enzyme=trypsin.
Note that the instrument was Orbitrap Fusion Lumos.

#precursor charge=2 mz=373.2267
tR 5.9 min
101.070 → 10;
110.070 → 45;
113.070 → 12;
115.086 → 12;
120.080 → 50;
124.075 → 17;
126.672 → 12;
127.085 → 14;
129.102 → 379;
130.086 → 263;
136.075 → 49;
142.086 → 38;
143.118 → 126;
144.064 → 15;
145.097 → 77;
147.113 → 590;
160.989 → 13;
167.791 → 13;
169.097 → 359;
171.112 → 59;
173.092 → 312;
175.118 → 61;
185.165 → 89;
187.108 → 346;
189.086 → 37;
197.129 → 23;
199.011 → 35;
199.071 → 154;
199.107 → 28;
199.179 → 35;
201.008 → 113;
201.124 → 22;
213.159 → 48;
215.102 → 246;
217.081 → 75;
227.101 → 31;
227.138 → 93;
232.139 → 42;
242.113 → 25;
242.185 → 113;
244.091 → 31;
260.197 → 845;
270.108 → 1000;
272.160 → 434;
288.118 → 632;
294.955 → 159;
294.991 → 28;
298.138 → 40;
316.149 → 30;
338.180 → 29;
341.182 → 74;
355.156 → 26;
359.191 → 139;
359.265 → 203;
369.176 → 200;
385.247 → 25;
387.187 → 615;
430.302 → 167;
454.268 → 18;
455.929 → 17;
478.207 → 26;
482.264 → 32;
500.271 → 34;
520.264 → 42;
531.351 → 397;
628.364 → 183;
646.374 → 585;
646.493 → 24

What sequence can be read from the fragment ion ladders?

With m/z 373.2267 and charge 2+, the precursor has a neutral mass of 744.439 Da.

y series, read from the C-terminus, starting from water plus a proton (19.018):
y1 147.113: +128.095 = K
y2 260.197: +113.084 = L/I
y3 359.265: +99.068 = V
y4 430.302: +71.037 = A
y5 531.351: +101.049 = T
y6 646.374: +115.023 = D
Difference between MH+ and the last y ion: 99.07 = V

b series, N-terminal end first, starting from the mass of a proton (1.007):
b2 215.102: +214.095 = a gap, perhaps D + V
b3 316.149: +101.047 = T
b4 387.187: +71.038 = A
Last b ion to MH+ minus water: 340.25 = an unread stretch

The matching peptide is VDTAVIK; 744.438 Da is its calculated mass. The steps do not tell L from I, so the letters chosen there are not shown by the ladders.

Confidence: 99%
Identified fragments: y(1) = 147.113, y(2) = 260.197, y(3) = 359.265, y(4) = 430.302, y(5) = 531.351, y(6) = 646.374, b(2) = 215.102, b(3) = 316.149, b(4) = 387.187, y(1)-18 = 129.102, y(1)-17 = 130.086, y(2)-18 = 242.185, y(6)-18 = 628.364, b(3)-18 = 298.138, b(4)-18 = 369.176, a(2) = 187.108, a(4) = 359.191, AV-28 internal = 143.118, TA-28 internal = 145.097, AV internal = 171.112, TA internal = 173.092, VI-28 internal = 185.165, DT-28 internal = 189.086, DT-18 internal = 199.071, VI internal = 213.159, DT internal = 217.081, DTA-18 internal = 270.108, TAV internal = 272.160, DTA internal = 288.118, TAVI internal = 385.247